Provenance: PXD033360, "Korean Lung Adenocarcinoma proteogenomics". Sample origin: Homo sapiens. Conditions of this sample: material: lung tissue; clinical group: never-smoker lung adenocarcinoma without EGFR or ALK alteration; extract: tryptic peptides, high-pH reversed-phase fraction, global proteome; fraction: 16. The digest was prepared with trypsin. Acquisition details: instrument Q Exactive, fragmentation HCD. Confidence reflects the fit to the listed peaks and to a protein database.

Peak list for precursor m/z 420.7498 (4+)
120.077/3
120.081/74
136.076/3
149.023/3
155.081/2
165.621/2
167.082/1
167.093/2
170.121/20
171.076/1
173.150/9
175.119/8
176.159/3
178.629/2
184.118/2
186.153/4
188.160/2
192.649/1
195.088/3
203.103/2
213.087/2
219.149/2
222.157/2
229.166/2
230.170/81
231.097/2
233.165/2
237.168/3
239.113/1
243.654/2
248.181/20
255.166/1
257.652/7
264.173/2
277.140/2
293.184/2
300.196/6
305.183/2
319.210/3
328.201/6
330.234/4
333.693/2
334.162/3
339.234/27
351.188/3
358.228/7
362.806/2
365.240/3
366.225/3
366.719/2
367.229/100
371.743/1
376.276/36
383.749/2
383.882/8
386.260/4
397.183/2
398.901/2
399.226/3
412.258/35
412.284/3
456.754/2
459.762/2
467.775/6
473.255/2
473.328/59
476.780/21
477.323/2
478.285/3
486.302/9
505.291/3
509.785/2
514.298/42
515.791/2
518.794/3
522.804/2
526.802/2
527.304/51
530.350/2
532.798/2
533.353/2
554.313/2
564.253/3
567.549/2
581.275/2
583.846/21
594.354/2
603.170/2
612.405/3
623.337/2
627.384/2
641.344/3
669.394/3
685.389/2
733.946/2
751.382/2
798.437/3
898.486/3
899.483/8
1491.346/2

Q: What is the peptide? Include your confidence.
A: (tmt)-HFLTEGHRPK(tmt) [firm, 99%]

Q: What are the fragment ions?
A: 367.23 [b1], 230.17 [whole tag], 120.08 [immonium F], 473.33 [y2], 527.30 [y7²⁺], 514.30 [b2], 376.28 [y1], 412.26 [y5²⁺], 339.23 [a1], 583.85 [y8²⁺], 476.78 [y6²⁺], 486.30 [a2], 257.65 [b2²⁺], 467.78 [y6-H2O²⁺], 518.79 [y7-NH3²⁺], 195.09 [GH internal], 351.19 [b7³⁺], 612.41 [y3-NH3], 237.17 [y2²⁺], 184.12 [b1²⁺], 383.75 [y4²⁺], 627.38 [b3], 203.10 [TE-CO internal], 167.09 [GH-CO internal], 213.09 [TE-H2O internal], 231.10 [TE internal]

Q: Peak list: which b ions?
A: b1, b2, b3 and b7.

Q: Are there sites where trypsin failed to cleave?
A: Missed sites: 0.